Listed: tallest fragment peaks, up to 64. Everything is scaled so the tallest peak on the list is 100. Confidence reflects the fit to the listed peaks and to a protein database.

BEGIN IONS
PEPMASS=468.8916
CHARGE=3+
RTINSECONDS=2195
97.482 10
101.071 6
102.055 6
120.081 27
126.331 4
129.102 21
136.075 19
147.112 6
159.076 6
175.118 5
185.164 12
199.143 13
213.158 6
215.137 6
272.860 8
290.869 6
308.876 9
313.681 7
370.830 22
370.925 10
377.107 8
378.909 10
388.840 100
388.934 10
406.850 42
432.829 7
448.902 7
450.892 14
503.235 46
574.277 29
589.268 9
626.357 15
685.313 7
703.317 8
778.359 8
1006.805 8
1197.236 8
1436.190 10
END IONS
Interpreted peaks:
175.118	y1 +R
503.235	y4 +PAC(cam)
574.277	y5 +A
703.317	y6 +E
213.158	b2 +VI
589.268	b5 +SEC(cam)
685.313	y6-H2O
185.164	a2
377.107	int. SEC(cam)
102.055	imm. E
Proposed peptide: VISEC(cam)IEAPAC(cam)R [near certain, 99%]
Mods: carbamidomethylation on C5 and carbamidomethylation on C11
Chemical formula: C57H97N17O20S2
Calculated mass: 1403.6537 Da
Error: -0.5 ppm
Explained intensity: 24%
Cleavages seen: 6 of 11
Taxon: Paramecium tetraurelia
Residues the ladder does not order: V1-I2, S3-C5, P9-C11

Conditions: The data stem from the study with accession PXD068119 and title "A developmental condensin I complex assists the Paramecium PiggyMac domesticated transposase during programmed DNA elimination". Derived from Paramecium tetraurelia. The protein sample was treated with trypsin for digestion. MS used: timsTOF Pro 2.